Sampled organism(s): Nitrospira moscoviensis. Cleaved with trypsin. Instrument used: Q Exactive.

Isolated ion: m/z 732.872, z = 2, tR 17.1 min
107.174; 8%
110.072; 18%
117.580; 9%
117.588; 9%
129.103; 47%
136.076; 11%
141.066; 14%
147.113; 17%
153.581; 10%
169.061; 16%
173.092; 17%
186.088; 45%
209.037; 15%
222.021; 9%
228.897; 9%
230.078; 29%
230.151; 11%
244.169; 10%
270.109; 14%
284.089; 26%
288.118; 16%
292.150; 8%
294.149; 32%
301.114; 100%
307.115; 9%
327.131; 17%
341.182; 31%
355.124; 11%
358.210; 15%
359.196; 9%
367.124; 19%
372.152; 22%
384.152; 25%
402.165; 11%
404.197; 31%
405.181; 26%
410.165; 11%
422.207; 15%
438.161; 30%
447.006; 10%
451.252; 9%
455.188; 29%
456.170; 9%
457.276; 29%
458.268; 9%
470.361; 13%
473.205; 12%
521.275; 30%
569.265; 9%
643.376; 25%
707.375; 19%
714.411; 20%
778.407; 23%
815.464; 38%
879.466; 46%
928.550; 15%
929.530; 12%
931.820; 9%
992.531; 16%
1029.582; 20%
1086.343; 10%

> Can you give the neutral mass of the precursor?
It comes to 1463.729 Da, via (m/z − 1.00728) × 2.

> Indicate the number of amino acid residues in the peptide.
Residue count: 14.

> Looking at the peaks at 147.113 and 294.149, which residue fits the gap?
The residue matching the gap of 147.036 is methionine (M) with oxidation, residue mass 147.035.

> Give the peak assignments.
147.11 → y1 +K
294.15 → y2 +M[+15.9949]
422.21 → y3 +Q
521.28 → y4 +V
707.38 → y6 +SV
778.41 → y7 +A
879.47 → y8 +T
186.09 → b2 +AN
301.11 → b3 +D
372.15 → b4 +A
473.21 → b5 +T
129.10 → y1-H2O
230.15 → y2-CH4SO
358.21 → y3-CH4SO
404.20 → y3-H2O
405.18 → y3-NH3
457.28 → y4-CH4SO
643.38 → y6-CH4SO
714.41 → y7-CH4SO
815.46 → y8-CH4SO
928.55 → y9-CH4SO
169.06 → b2-NH3
284.09 → b3-NH3
355.12 → b4-NH3
455.19 → b5-H2O
456.17 → b5-NH3
173.09 → internal-AT
230.08 → internal-ND
270.11 → internal-DAT-H2O
288.12 → internal-DAT
402.17 → internal-NDAT

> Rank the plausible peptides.
ANDATITASVVQM[+15.9949]K
ID confidence: confident, 99%

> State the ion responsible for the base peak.
The ion observed at m/z 301.114 is b3. It represents the first 3 residues (AND), charge 1+.

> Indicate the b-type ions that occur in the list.
b2, b3, b4 and b5.